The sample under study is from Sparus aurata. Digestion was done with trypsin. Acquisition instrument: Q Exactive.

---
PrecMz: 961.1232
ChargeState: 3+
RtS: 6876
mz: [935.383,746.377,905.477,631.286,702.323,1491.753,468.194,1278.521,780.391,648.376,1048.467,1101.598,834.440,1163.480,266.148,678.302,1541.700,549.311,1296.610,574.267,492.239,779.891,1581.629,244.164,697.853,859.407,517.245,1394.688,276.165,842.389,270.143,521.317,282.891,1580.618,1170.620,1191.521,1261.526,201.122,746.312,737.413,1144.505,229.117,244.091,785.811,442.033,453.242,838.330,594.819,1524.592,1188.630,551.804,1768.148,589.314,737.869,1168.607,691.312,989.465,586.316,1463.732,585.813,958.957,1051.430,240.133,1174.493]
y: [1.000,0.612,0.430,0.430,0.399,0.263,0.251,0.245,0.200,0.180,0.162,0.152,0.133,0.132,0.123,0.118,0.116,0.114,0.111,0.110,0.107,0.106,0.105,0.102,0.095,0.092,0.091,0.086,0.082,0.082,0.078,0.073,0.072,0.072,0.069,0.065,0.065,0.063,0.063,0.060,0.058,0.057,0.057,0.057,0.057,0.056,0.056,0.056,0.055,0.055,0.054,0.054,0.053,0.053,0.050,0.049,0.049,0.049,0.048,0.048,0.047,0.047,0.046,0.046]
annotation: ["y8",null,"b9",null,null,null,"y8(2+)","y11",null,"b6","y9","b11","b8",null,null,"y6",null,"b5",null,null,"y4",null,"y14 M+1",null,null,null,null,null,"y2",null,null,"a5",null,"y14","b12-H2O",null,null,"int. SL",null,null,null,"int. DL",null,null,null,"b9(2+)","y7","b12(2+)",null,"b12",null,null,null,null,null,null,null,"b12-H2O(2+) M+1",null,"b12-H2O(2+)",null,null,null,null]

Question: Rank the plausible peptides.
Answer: LGQHIVGEAPVSLGNMDDLPC[Carbamidomethyl]GESETR 0.99

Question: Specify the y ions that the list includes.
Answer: y2, y4, y6, y7, y8, y9, y11 and y14.